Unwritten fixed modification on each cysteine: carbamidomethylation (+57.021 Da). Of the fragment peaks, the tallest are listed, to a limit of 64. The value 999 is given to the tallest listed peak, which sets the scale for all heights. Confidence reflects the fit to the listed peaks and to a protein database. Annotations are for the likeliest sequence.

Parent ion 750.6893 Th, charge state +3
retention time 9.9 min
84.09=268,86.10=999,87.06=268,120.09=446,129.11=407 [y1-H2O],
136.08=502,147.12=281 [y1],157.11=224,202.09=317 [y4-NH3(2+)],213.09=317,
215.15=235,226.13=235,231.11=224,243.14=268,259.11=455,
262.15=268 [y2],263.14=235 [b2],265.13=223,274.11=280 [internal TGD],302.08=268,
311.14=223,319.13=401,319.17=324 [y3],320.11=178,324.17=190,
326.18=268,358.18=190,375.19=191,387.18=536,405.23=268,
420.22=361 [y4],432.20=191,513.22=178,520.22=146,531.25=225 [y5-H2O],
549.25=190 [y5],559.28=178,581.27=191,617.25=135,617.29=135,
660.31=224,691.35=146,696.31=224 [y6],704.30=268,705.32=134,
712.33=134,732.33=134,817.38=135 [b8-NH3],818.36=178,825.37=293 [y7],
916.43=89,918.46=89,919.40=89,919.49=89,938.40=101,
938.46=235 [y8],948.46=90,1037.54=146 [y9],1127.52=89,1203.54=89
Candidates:
#1 VYGLNGVMSYEVLEFETGDK | 99%
Formula: C101H152N22O34S; Precursor mass error: -4.5 ppm; Intensity explained: 27%; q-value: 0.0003; Taxon: Helicobacter pylori; Order taken from the database: V1-Y2, G3-E11

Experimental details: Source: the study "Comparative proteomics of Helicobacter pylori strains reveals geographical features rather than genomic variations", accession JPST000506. Experimental condition: organism: Helicobacter pylori. Protein digestion was performed with trypsin.